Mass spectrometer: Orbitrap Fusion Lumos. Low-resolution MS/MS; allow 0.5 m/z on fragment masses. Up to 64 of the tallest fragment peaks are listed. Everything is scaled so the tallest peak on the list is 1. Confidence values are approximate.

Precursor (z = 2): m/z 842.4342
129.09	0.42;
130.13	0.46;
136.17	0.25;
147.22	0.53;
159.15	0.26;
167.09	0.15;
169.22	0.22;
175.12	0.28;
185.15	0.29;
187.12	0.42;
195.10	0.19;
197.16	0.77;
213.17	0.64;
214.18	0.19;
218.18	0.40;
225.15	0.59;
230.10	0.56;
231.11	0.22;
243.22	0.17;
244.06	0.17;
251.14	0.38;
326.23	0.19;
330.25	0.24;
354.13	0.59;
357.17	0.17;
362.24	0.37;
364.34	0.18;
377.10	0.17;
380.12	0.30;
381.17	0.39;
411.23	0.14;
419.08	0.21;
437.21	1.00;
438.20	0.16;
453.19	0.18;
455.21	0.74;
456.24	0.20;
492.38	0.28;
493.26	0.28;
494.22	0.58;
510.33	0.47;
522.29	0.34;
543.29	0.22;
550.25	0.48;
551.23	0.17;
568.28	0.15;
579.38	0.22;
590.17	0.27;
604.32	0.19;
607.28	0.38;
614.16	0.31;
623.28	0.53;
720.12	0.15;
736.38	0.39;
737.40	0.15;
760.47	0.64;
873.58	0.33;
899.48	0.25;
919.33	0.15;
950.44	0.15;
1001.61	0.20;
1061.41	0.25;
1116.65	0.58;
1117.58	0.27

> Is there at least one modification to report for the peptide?
Yes, the peptide bears ammonia loss on the N-terminus.

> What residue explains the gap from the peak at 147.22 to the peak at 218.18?
The residue mass of alanine (A) is 71.04, which matches the gap of 70.96.

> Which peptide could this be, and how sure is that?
{"[Ammonia-loss]-QLETIDQLHLEYAK": "very high, 99%"}

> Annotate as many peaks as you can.
m/z 129.09: y1-H2O
m/z 136.17: Imm-Y
m/z 147.22: y1
m/z 197.16: a2
m/z 218.18: y2
m/z 225.15: b2
m/z 326.23: a3
m/z 354.13: b3
m/z 381.17: y3
m/z 437.21: b4-H2O or y7²⁺
m/z 455.21: b4
m/z 456.24: b4 iso1
m/z 492.38: y4-H2O or y8-H2O²⁺
m/z 510.33: y4
m/z 550.25: b5-H2O
m/z 568.28: b5
m/z 623.28: y5
m/z 760.47: y6
m/z 873.58: y7
m/z 1001.61: y8
m/z 1061.41: b9
m/z 1116.65: y9
m/z 1117.58: y9 iso1